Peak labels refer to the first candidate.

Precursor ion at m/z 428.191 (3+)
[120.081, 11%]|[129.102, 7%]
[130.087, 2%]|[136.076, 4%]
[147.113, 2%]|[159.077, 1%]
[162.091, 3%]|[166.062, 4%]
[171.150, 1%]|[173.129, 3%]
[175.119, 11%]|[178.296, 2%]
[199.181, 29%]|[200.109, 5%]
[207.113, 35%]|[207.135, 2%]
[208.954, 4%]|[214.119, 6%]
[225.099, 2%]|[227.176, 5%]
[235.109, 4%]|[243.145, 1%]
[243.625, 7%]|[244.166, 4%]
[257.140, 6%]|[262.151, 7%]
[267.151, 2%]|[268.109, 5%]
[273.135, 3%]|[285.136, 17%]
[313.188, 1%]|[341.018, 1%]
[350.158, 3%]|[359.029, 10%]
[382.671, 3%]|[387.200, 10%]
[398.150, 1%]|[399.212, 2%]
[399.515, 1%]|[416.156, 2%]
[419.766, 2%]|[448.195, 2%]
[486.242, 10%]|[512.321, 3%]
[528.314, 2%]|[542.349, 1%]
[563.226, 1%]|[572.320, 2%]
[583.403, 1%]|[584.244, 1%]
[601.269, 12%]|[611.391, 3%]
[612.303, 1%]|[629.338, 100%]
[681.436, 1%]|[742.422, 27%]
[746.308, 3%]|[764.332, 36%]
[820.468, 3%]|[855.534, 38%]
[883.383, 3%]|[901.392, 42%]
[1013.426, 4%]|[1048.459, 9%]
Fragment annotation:
m/z 175.119: y1 +R
m/z 262.151: y2 +S
m/z 399.212: y3 +H
m/z 200.109: y3++
m/z 486.242: y4 +S
m/z 243.625: y4++
m/z 601.269: y5 +D
m/z 764.332: y6 +Y
m/z 382.671: y6++
m/z 901.392: y7 +H
m/z 1048.459: y8 +F
m/z 350.158: y8+++
m/z 235.109: b2 +SF
m/z 584.244: y5-NH3
m/z 883.383: y7-H2O
m/z 207.113: a2
m/z 416.156: internal-HYD
m/z 448.195: internal-FHY
m/z 563.226: internal-FHYD
m/z 120.081: immonium F
m/z 136.076: immonium Y
Top candidate: SFFHYDSHSR - 99%
Chemical formula: C58H75N17O17; Intensity explained: 39%; Cleavages seen: 8 of 9; Protein match: Sentrin-specific protease 8 (Senp8, Q9D2Z4); Location: 114-123; Organism: Mus musculus; Specificity: one end was not made by the enzyme; Residues whose order the peaks leave open: S1-F2

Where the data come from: The sample under study is from Mus musculus. Recorded for this sample: strain: GC-1 spermatogonial cell line; material: cell lysate; genotype: Flag-SENP8 overexpression; extract: anti-Flag immunoprecipitation, in-gel digest. The protein sample was treated with trypsin for digestion. MS/MS acquired on Orbitrap Fusion Lumos. Peaks come from MaxQuant's processed lists, in which most multiply charged fragments are given as 1+.